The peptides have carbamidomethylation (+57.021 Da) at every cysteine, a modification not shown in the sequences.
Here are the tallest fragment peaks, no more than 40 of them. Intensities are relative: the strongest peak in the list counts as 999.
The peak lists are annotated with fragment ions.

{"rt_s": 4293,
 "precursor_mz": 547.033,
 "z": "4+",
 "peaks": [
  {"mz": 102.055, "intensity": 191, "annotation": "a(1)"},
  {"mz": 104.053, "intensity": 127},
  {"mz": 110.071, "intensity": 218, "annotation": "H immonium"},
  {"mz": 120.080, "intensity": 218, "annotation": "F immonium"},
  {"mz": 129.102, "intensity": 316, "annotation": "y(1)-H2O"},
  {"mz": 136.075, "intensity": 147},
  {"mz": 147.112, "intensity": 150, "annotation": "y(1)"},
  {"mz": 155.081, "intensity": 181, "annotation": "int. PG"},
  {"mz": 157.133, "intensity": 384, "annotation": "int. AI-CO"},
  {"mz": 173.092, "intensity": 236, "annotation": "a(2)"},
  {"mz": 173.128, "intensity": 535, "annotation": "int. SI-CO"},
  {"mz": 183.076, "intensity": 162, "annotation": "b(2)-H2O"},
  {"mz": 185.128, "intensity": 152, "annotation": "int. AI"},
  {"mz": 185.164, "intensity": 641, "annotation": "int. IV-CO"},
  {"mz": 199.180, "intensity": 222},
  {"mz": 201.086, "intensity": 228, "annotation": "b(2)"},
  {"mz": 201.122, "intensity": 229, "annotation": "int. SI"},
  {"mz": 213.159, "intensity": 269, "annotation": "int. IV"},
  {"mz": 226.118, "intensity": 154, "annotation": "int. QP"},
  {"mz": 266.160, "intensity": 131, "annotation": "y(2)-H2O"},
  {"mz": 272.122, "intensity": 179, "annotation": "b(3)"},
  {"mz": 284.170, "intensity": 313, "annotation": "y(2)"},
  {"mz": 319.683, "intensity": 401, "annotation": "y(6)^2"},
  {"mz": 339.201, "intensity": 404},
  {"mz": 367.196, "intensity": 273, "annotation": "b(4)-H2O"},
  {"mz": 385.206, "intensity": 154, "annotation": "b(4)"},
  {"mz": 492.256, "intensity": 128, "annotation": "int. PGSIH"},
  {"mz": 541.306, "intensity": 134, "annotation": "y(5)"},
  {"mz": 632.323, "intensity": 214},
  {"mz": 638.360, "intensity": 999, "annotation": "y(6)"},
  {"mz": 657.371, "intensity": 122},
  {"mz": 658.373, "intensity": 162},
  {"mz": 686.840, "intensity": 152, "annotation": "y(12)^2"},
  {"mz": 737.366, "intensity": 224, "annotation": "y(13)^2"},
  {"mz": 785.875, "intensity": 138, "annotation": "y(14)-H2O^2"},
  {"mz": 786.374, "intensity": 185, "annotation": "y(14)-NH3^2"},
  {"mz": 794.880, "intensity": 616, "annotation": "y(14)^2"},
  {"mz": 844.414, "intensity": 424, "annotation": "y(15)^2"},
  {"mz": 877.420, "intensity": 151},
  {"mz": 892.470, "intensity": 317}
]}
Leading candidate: EAAIIVDTFDKDTQPGSIHK, 0.99
PTMs: none; Calculated mass: 2184.1063 Da; Matched intensity: 82%; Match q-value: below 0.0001; Source protein: Uncharacterized protein (MARPO_0030s0038, A0A2R6X862); Taxon: Marchantia polymorpha; Measured neutral mass: 2184.103 Da

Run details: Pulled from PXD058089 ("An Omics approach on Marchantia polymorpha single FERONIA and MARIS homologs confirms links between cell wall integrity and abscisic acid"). Source organism: Marchantia polymorpha. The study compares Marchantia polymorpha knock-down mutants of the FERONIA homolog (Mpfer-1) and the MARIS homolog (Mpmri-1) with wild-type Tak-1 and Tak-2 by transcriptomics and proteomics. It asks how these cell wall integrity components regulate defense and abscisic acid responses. Experimental condition: run type: fraction series; material: thallus with rhizoids; pooled conditions: Tak-1, Tak-2, Mpfer-1, Mpmri-1; extract: strong cation exchange fractionation; fraction: SCX fraction 8. Proteins were subjected to digestion with trypsin. The spectra come from Q Exactive Plus, and fragmentation was by HCD.